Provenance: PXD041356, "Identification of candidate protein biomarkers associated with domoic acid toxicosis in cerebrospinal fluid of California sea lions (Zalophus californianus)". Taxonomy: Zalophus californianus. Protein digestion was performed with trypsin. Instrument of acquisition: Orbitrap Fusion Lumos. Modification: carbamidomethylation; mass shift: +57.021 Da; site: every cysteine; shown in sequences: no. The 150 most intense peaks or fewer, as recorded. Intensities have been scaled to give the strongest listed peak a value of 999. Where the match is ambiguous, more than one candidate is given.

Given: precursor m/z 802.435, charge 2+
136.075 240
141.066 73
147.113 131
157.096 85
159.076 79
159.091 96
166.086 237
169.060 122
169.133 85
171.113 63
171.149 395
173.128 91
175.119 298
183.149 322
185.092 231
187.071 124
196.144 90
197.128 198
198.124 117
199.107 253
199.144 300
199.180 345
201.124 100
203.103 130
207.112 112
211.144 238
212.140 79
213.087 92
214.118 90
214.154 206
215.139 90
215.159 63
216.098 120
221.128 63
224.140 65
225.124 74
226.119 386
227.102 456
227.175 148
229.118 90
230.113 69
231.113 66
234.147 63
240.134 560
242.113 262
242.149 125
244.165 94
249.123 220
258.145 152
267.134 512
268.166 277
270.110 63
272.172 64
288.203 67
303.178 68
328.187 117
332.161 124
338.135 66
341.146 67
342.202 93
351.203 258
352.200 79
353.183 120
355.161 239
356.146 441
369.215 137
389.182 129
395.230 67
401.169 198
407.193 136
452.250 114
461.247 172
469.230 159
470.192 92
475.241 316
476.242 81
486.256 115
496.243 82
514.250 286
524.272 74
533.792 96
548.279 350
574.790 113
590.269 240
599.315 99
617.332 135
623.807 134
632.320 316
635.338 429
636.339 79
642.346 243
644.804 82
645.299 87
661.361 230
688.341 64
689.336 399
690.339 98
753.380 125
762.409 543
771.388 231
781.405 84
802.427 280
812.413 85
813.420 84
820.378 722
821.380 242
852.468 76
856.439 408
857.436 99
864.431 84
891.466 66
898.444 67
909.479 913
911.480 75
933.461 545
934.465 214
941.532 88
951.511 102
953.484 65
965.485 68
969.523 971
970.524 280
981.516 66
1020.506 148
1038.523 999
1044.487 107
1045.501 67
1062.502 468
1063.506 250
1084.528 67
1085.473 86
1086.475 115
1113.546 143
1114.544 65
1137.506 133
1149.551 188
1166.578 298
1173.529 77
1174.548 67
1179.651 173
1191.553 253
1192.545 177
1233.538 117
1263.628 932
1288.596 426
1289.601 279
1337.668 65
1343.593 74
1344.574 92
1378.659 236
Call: VVEKPSTDLPLGTTF (0.99)
Modified residues: none
Molecular formula: C73H118N16O24
Calculated mass: 1602.8505 Da
Intensity explained: 18%
Backbone bonds with an ion: 8 of 14
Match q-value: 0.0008
Protein match: Protein kinase C-binding protein NELL2 (NELL2, A0A6J2D7Q8)
Residues: 175-189
Cleavage: one end was not made by the enzyme
Marked peaks: 166.086 (y1) | 267.134 (y2) | 635.338 (y6) | 199.144 (b2) | 328.187 (b3) | 856.439 (b8) | 969.523 (b9) | 533.792 (b10++) | 1179.651 (b11) | 249.123 (y2-H2O) | 407.193 (y4-H2O) | 617.332 (y6-H2O) | 951.511 (b9-H2O) | 171.149 (a2) | 941.532 (a9) | 802.427 (precursor++) | 636.339 (y6 isotope) | 857.436 (b8 isotope) | 970.524 (b9 isotope)